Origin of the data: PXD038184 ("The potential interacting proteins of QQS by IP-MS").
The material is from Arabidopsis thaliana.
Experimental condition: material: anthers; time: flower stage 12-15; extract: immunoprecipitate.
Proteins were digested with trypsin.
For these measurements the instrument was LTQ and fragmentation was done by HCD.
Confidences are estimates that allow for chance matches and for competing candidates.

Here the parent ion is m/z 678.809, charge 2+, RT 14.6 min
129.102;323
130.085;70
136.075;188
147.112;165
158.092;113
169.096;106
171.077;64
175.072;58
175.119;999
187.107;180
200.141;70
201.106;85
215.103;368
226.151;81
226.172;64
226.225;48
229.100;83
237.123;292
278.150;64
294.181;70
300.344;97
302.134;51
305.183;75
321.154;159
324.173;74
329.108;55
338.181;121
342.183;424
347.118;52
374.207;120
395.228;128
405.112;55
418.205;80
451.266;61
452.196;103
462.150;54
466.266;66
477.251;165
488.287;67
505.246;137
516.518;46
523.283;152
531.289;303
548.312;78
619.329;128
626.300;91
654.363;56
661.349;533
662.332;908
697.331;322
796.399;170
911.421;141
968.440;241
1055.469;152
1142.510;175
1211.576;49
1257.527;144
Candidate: VDSSGDVC[+71.0371]GATFK
Certainty: moderate
Measured neutral mass: 1355.603 Da
Peak assignments:
129.102;323 = y1-H2O
130.085;70 = y1-NH3
136.075;188 = unknown
147.112;165 = y1
158.092;113 = unknown
169.096;106 = unknown
171.077;64 = unknown
175.072;58 = unknown
175.119;999 = unknown
187.107;180 = a2
200.141;70 = unknown
201.106;85 = unknown
215.103;368 = b2
226.151;81 = unknown
226.172;64 = unknown
226.225;48 = unknown
229.100;83 = unknown
237.123;292 = unknown
278.150;64 = unknown
294.181;70 = y2
300.344;97 = unknown
302.134;51 = b3
305.183;75 = unknown
321.154;159 = unknown
324.173;74 = unknown
329.108;55 = unknown
338.181;121 = unknown
342.183;424 = unknown
347.118;52 = internal DSSG
374.207;120 = unknown
395.228;128 = y3
405.112;55 = unknown
418.205;80 = unknown
451.266;61 = unknown
452.196;103 = unknown
462.150;54 = unknown
466.266;66 = y4
477.251;165 = unknown
488.287;67 = unknown
505.246;137 = unknown
516.518;46 = unknown
523.283;152 = y5
531.289;303 = unknown
548.312;78 = unknown
619.329;128 = unknown
626.300;91 = unknown
654.363;56 = unknown
661.349;533 = unknown
662.332;908 = unknown
697.331;322 = y6
796.399;170 = y7
911.421;141 = y8
968.440;241 = y9
1055.469;152 = y10
1142.510;175 = y11
1211.576;49 = unknown
1257.527;144 = y12